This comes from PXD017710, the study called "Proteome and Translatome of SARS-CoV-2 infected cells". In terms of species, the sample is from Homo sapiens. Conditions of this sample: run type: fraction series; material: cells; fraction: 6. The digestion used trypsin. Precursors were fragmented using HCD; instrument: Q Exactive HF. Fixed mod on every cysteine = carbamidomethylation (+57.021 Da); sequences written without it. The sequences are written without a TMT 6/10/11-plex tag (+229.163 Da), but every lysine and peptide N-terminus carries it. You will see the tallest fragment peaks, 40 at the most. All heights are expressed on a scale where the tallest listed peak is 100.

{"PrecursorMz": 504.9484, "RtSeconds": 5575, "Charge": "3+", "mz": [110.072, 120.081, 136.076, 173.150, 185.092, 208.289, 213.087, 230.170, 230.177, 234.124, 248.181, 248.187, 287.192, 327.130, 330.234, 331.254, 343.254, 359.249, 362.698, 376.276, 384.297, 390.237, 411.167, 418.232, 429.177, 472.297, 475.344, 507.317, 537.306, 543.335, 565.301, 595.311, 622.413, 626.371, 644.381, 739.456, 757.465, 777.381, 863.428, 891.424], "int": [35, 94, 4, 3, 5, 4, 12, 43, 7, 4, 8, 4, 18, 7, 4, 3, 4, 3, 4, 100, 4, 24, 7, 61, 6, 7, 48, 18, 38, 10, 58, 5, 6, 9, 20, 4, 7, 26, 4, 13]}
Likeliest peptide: GMFPDNFVK, high
Modifications: only the fixed ones; Explained intensity: 76%; Backbone bonds with an ion: 7 of 8; Source protein: CD2-associated protein (CD2AP, Q9Y5K6); Position in protein: 47-55; Taxon: Homo sapiens
Peak assignments: y1 376.276; immonium F 120.081; b2 418.232; b3 565.301; y2 475.344; tag ion 230.170; a3 537.306; b5 777.381; a2 390.237; b1 287.192; b6 891.424; int(PD) 213.087; int(PDN) 327.130; y3 622.413; int(PD-CO) 185.092; a6 863.428; y1-NH3 359.249